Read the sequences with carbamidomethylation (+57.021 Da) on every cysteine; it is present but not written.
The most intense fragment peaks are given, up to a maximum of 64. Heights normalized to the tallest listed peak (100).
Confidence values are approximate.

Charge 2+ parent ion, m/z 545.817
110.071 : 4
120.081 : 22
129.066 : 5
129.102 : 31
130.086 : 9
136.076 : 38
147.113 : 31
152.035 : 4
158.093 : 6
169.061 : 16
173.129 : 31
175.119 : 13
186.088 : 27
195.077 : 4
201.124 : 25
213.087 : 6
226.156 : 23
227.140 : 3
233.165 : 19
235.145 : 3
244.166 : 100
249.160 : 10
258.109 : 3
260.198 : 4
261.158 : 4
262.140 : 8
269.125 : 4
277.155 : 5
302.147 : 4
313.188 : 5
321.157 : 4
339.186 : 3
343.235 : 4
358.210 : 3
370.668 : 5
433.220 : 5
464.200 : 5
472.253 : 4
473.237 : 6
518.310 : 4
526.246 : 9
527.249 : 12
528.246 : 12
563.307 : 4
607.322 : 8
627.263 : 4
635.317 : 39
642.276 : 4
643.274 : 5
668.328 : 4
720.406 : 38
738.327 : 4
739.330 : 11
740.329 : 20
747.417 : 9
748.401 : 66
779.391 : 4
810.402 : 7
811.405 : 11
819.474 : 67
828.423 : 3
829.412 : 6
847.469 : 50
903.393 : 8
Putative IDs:
#1 ERVSYIVPK (98%)
Mods: none
Molecular formula: C50H83N13O14
Calculated mass: 1089.6182 Da
Species: Fusobacterium nucleatum
Neutral mass: 1089.619 Da
What each peak is:
147.113,y1
244.166,y2
343.235,y3
472.253,b4
635.317,b5
748.401,b6
847.469,b7
129.102,y1-H2O
130.086,y1-NH3
226.156,y2-H2O
227.140,y2-NH3
269.125,b2-NH3
607.322,a5
720.406,a6
819.474,a7
136.076,immonium Y

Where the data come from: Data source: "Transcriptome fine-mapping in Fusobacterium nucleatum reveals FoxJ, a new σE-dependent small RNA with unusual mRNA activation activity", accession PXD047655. Derived from Fusobacterium nucleatum subsp. nucleatum ATCC 23726. Proteins were digested with trypsin. Measured on Orbitrap Fusion (HCD).